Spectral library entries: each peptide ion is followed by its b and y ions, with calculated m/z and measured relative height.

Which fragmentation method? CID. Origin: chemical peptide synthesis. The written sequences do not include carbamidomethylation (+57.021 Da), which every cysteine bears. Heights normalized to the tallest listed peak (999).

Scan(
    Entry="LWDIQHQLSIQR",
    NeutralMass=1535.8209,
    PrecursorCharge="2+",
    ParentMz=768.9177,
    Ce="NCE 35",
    ions={300.171: (100, "b2"), 303.178: (70, "y2"), 397.203: (10, "b6²⁺"), 415.198: (400, "b3"), 416.262: (160, "y3"), 441.251: (100, "y7²⁺"), 503.294: (450, "y4"), 505.281: (30, "y8²⁺"), 517.775: (10, "b8²⁺"), 528.282: (90, "b4"), 561.291: (210, "b9²⁺"), 616.378: (430, "y5"), 617.833: (140, "b10²⁺"), 619.336: (430, "y10²⁺"), 656.340: (90, "b5"), 681.862: (20, "b11²⁺"), 712.376: (300, "y11²⁺"), 744.436: (509, "y6"), 793.399: (200, "b6"), 881.495: (999, "y7"), 921.458: (250, "b7"), 1009.554: (609, "y8"), 1034.542: (270, "b8"), 1121.574: (90, "b9"), 1122.638: (180, "y9"), 1234.658: (50, "b10"), 1237.665: (220, "y10"), 1362.716: (90, "b11")}
)

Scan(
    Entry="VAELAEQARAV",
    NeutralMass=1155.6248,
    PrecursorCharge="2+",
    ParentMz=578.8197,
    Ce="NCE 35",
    ions={171.113: (20, "b2"), 189.123: (60, "y2"), 272.664: (20, "y5²⁺"), 300.155: (60, "b3"), 345.224: (170, "y3"), 413.239: (110, "b4"), 416.262: (190, "y4"), 429.246: (20, "y8²⁺"), 484.277: (559, "b5"), 493.767: (130, "y9²⁺"), 520.280: (999, "b10²⁺"), 529.285: (490, "y10²⁺"), 544.320: (170, "y5"), 613.319: (90, "b6"), 673.363: (190, "y6"), 741.378: (110, "b7"), 744.400: (200, "y7"), 812.415: (110, "b8"), 857.484: (100, "y8"), 968.516: (300, "b9"), 986.527: (30, "y9"), 1039.553: (80, "b10")}
)

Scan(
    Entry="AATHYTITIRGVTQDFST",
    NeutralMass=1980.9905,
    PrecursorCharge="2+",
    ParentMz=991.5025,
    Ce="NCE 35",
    ions={354.166: (10, "y3"), 381.188: (70, "b4"), 469.193: (10, "y4"), 544.251: (220, "b5"), 562.291: (20, "y10²⁺"), 597.251: (40, "y5"), 612.815: (10, "y11²⁺"), 642.857: (40, "b12²⁺"), 645.299: (100, "b6"), 693.380: (70, "b13²⁺"), 698.299: (100, "y6"), 757.410: (290, "b14²⁺"), 758.383: (200, "b7"), 797.368: (50, "y7"), 801.412: (40, "y14²⁺"), 814.923: (969, "b15²⁺"), 854.389: (80, "y8"), 859.431: (100, "b8"), 869.942: (210, "y15²⁺"), 888.457: (879, "b16²⁺"), 920.465: (110, "y16²⁺"), 931.973: (999, "b17²⁺"), 955.984: (90, "y17²⁺"), 972.515: (110, "b9"), 1010.490: (390, "y9"), 1123.574: (180, "y10"), 1128.616: (290, "b10"), 1185.637: (30, "b11"), 1224.622: (549, "y11"), 1284.706: (599, "b12"), 1337.706: (220, "y12"), 1385.754: (140, "b13"), 1438.754: (509, "y13"), 1513.812: (60, "b14"), 1601.817: (320, "y14"), 1628.839: (30, "b15")}
)

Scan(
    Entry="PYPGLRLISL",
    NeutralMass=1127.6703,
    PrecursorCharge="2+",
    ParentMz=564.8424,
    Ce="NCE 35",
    ions={219.134: (40, "y2"), 261.123: (260, "b2"), 434.784: (599, "y8²⁺"), 455.779: (90, "b8²⁺"), 499.295: (100, "b9²⁺"), 516.316: (60, "y9²⁺"), 528.282: (20, "b5"), 601.403: (20, "y5"), 771.509: (20, "y7"), 797.467: (20, "b7"), 868.561: (999, "y8"), 910.551: (70, "b8")}
)

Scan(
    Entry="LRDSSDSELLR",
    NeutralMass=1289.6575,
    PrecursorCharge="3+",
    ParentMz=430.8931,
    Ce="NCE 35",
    ions={135.600: (30, "b2²⁺"), 175.119: (150, "y1"), 193.113: (40, "b3²⁺"), 201.147: (70, "y3²⁺"), 265.668: (50, "y4²⁺"), 270.192: (20, "b2"), 280.145: (50, "b5²⁺"), 288.203: (480, "y2"), 309.184: (430, "y5²⁺"), 337.659: (290, "b6²⁺"), 366.698: (60, "y6²⁺"), 381.175: (260, "b7²⁺"), 385.219: (40, "b3"), 401.287: (999, "y3"), 410.214: (60, "y7²⁺"), 445.696: (500, "b8²⁺"), 472.251: (130, "b4"), 502.238: (370, "b9²⁺"), 530.330: (250, "y4"), 558.780: (80, "b10²⁺"), 559.283: (220, "b5"), 589.294: (30, "y10²⁺"), 617.362: (170, "y5"), 674.310: (190, "b6"), 732.389: (30, "y6"), 761.342: (50, "b7"), 890.385: (50, "b8")}
)

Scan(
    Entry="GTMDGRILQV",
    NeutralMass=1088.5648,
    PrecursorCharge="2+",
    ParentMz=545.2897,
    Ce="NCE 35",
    ions={246.145: (120, "y2"), 343.221: (20, "y6²⁺"), 359.229: (50, "y3"), 400.735: (80, "y7²⁺"), 405.144: (40, "b4"), 422.721: (50, "b8²⁺"), 466.255: (160, "y8²⁺"), 472.313: (100, "y4"), 486.750: (999, "b9²⁺"), 516.779: (20, "y9²⁺"), 618.266: (60, "b6"), 685.436: (60, "y6"), 731.350: (110, "b7"), 800.462: (80, "y7"), 844.435: (410, "b8"), 931.503: (30, "y8"), 972.493: (40, "b9")}
)

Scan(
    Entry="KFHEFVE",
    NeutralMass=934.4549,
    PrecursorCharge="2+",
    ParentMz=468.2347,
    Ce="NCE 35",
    ions={148.060: (130, "y1"), 247.129: (150, "y2"), 276.171: (30, "b2"), 330.653: (10, "y5²⁺"), 345.174: (80, "b5²⁺"), 394.197: (30, "y3"), 394.708: (999, "b6²⁺"), 404.187: (30, "y6²⁺"), 413.230: (120, "b3"), 523.240: (40, "y4"), 542.272: (70, "b4"), 660.299: (80, "y5"), 689.341: (200, "b5"), 788.409: (410, "b6"), 807.367: (40, "y6")}
)

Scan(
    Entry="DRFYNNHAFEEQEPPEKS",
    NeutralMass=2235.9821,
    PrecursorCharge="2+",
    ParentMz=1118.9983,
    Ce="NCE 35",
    ions={460.240: (40, "y4"), 557.293: (729, "y5"), 582.267: (20, "b4"), 686.336: (20, "y6"), 696.310: (40, "b5"), 712.305: (10, "b11²⁺"), 776.334: (20, "b12²⁺"), 810.353: (60, "b6"), 814.394: (30, "y7"), 840.856: (40, "b13²⁺"), 889.382: (60, "b14²⁺"), 937.908: (20, "b15²⁺"), 943.437: (100, "y8"), 947.412: (130, "b7"), 1002.430: (220, "b16²⁺"), 1018.449: (180, "b8"), 1061.485: (639, "y17²⁺"), 1066.477: (450, "b17²⁺"), 1072.479: (70, "y9"), 1165.517: (130, "b9"), 1219.548: (100, "y10"), 1290.585: (90, "y11"), 1294.560: (200, "b10"), 1423.603: (160, "b11"), 1427.644: (40, "y12"), 1541.687: (30, "y13"), 1551.661: (140, "b12"), 1655.730: (20, "y14"), 1680.704: (999, "b13"), 1777.756: (30, "b14"), 1965.861: (10, "y16")}
)

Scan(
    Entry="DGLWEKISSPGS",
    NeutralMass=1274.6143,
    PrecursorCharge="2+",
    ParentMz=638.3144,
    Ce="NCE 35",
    ions={260.124: (619, "y3"), 286.140: (130, "b3"), 347.156: (539, "y4"), 434.188: (80, "y5"), 472.219: (160, "b4"), 495.748: (170, "y9²⁺"), 508.756: (10, "b9²⁺"), 547.272: (90, "y6"), 552.290: (70, "y10²⁺"), 557.282: (80, "b10²⁺"), 580.801: (40, "y11²⁺"), 585.793: (230, "b11²⁺"), 601.262: (220, "b5"), 675.367: (230, "y7"), 729.357: (80, "b6"), 804.410: (400, "y8"), 842.441: (370, "b7"), 929.473: (959, "b8"), 990.489: (400, "y9"), 1016.505: (999, "b9")}
)